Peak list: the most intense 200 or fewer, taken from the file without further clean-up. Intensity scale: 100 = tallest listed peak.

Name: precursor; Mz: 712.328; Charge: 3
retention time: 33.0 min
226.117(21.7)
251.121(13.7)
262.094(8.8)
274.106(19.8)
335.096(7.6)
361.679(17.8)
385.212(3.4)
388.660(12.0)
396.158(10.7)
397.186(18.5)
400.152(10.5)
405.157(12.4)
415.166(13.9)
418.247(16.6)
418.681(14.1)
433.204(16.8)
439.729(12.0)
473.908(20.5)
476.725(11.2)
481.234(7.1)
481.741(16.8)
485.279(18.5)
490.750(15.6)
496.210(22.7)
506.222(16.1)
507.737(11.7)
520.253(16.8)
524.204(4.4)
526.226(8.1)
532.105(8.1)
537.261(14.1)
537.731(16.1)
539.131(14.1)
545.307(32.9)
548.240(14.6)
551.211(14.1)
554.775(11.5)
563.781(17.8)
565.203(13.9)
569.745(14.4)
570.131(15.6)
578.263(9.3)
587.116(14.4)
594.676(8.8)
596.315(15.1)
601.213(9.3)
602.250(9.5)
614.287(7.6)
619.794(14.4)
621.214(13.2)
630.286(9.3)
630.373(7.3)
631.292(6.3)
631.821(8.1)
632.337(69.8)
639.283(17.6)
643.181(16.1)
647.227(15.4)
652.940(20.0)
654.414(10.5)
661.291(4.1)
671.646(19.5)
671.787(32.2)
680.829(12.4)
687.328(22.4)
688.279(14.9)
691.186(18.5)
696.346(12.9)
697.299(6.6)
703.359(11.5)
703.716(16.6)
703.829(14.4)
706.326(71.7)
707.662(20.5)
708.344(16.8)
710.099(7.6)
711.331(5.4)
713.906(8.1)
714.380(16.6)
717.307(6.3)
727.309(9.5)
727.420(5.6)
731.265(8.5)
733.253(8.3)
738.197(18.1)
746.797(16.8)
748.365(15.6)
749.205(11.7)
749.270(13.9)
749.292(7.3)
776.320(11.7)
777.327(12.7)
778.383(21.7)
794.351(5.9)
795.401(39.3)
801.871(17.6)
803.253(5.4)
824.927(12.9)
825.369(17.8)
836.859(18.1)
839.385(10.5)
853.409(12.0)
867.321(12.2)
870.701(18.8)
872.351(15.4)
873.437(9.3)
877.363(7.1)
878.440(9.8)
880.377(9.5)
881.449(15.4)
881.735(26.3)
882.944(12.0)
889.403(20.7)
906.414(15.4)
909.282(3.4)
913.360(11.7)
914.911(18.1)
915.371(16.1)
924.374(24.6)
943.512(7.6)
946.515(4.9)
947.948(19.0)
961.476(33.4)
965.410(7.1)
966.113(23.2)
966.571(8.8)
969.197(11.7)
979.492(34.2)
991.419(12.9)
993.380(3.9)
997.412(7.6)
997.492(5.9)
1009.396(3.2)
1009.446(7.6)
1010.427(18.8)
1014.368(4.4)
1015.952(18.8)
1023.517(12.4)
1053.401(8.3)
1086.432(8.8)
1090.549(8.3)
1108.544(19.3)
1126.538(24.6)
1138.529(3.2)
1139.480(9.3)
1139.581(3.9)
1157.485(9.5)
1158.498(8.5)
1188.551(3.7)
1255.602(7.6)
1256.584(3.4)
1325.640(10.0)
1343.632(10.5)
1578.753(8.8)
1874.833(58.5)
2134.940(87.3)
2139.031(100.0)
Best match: NKDGTNYSEFTT[Dehydrated]YSQELR [very low]; or NKDGTNYSEFT[Dehydrated]TYSQELR [very low]
Positional isomers that this scan does not fully resolve.
Marked peaks (first sequence): y4 = 545.307 | y5 = 632.337 | y6 = 795.401 | y7 = 878.440 | y7++ = 439.729 | y8 = 979.492 | y9 = 1126.538 | y9++ = 563.781 | y10 = 1255.602 | y15++ = 889.403 | b6 = 630.286 | b8 = 880.377 | b16++ = 924.374 | y6-NH3 = 778.383 | y8-H2O = 961.476 | y8-H2O++ = 481.234 | y8-NH3++ = 481.741 | y9-H2O = 1108.544 | y9-H2O++ = 554.775 | y10-NH3++ = 619.794 | y13-NH3++ = 801.871 | y16-H2O = 1874.833 | b2-NH3 = 226.117 | b4-H2O = 397.186 | b7-NH3 = 776.320 | b7-NH3++ = 388.660 | b9-H2O = 991.419 | b9-H2O++ = 496.210 | b10-NH3 = 1139.480 | b10-H2O++ = 569.745 | b16-H2O++ = 915.371 | p-H2O+++ = 706.326 | internal DGT = 274.106 | b6 isotope = 631.292

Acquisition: Sample origin: Caulobacter vibrioides NA1000. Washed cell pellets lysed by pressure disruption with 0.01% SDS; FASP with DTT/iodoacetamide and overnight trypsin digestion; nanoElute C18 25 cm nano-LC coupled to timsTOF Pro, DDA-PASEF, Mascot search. Conditions of this sample: strain: NA1000; material: whole cells. Digestion enzyme: trypsin. The instrument was timsTOF Pro.